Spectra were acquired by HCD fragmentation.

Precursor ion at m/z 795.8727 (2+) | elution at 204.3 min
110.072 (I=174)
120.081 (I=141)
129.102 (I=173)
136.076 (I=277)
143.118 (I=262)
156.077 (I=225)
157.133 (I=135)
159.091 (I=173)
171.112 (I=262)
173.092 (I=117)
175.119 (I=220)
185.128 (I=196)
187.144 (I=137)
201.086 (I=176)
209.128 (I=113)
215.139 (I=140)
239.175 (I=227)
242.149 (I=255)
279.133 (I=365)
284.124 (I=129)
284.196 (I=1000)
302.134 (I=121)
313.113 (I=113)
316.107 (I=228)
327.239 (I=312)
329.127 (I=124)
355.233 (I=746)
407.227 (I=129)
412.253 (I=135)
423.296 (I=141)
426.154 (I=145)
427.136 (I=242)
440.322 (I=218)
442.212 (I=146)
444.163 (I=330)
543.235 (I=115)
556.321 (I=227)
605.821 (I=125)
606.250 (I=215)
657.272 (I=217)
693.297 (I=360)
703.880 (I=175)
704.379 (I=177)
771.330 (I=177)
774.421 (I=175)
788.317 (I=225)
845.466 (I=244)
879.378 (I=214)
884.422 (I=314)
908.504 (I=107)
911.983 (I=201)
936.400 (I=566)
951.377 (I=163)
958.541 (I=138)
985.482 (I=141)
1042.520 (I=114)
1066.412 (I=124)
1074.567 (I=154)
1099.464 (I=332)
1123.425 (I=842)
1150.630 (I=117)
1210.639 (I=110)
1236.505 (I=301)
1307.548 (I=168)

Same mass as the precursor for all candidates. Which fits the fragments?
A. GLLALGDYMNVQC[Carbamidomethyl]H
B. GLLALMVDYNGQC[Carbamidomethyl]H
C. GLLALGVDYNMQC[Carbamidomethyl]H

Option A. The number of matched b and y ions is 14 for A, 9 for B and 10 for C.

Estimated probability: 0.99
Fragment matches:
imm. H 110.072
imm. Y 136.076
a2 143.118
y1 156.077
LA-CO internal 157.133
b2 171.112
LA internal 185.128
ALG internal 242.149
b3 284.196
y2 316.107
a4 327.239
b4 355.233
y3-H2O 426.154
y3-NH3 427.136
y3 444.163
y4 543.235
y5 657.272
y6 788.317
y7 951.377
y8 1066.412
y9 1123.425
y10 1236.505
y11 1307.548
Probable co-eluting peptide: AETLM[Oxidation]TVTDPVHDIAFAPNLGR/3 at m/z 795.40, with y1 175.119, b2 201.086, b3 302.134, y5 556.321, y7 774.421, y8 845.466, y9 958.541